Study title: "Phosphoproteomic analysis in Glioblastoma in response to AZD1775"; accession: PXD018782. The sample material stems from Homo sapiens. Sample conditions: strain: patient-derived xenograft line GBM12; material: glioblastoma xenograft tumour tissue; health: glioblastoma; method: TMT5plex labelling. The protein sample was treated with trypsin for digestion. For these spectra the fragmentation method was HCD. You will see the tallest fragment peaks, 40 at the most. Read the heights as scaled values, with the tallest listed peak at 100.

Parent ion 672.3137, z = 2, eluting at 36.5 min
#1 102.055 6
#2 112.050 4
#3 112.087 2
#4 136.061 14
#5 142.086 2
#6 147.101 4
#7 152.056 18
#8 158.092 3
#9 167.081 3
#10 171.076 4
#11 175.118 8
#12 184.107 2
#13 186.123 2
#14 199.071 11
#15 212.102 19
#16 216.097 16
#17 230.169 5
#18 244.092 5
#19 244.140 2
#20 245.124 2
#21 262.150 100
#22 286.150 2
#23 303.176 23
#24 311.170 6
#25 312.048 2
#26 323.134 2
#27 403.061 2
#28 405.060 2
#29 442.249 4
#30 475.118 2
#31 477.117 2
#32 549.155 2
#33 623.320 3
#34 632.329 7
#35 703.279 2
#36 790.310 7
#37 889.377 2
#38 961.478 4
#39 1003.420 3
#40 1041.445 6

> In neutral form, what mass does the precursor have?
1342.613 Da; that is (m/z − 1.00728) times 2.

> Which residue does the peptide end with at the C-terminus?
Arginine, symbol R.

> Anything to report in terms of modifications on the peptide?
Yes, the peptide carries a TMT 6/10/11-plex tag on the N-terminus and phosphorylation on Y3.

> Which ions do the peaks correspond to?
175.12 -> y1+ +R; 303.18 -> y2+ +Q; 245.12 -> y4++ +AD; 442.25 -> b2+ +[+229.1629]-PD; 1041.45 -> b7+; 158.09 -> y1-NH3+; 286.15 -> y2-NH3+; 623.32 -> prec-H3PO4++; 112.09 -> R-NH3 immonium; 230.17 -> whole tag

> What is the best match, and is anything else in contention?
  [+229.1629]-PDY[+79.9663]LGADQR (confidence 99%)

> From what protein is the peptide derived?
26S proteasome regulatory subunit 7 (PSMC2, P35998), residues 2 to 10.

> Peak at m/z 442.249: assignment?
Ion b2+ is the peak at m/z 442.249: the first 2 residues (PD), charge 1+.